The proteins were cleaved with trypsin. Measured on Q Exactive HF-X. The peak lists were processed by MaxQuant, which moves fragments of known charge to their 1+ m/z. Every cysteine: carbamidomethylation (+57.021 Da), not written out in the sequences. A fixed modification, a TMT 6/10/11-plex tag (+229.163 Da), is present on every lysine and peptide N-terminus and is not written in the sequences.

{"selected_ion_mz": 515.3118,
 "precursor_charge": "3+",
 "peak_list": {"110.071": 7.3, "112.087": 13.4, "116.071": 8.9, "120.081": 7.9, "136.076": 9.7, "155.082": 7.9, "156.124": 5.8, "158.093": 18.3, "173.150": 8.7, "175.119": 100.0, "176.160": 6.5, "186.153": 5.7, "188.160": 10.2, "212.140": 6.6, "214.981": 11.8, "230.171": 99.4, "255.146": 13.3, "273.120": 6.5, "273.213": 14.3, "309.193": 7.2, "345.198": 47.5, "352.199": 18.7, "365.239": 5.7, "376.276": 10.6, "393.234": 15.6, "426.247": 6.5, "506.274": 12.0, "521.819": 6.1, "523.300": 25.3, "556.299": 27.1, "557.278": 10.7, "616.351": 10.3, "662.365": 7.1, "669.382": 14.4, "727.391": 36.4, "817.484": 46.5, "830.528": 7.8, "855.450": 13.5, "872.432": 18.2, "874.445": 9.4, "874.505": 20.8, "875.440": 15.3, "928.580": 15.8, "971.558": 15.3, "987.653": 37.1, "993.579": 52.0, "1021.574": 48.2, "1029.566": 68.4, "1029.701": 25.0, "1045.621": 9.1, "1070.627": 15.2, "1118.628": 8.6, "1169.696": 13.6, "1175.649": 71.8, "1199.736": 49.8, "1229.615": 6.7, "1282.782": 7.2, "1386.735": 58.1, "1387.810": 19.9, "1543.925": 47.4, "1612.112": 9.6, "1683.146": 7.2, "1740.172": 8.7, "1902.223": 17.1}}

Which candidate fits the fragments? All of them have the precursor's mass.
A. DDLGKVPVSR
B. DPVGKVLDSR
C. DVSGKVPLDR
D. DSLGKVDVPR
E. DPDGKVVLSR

The answer is E. Looking at matched b and y ions, we get 4 for A, 4 for B, 3 for C, 3 for D and 9 for E.

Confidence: 99%
Annotation: 112.087: R-NH3 immonium, 158.093: y1-NH3, 175.119: y1, 230.171: tag ion, 345.198: b1, 557.278: b3, 971.558: b5, 987.653: y7, 1070.627: b6, 1169.696: b7, 1199.736: y9, 1282.782: b8, 1543.925: p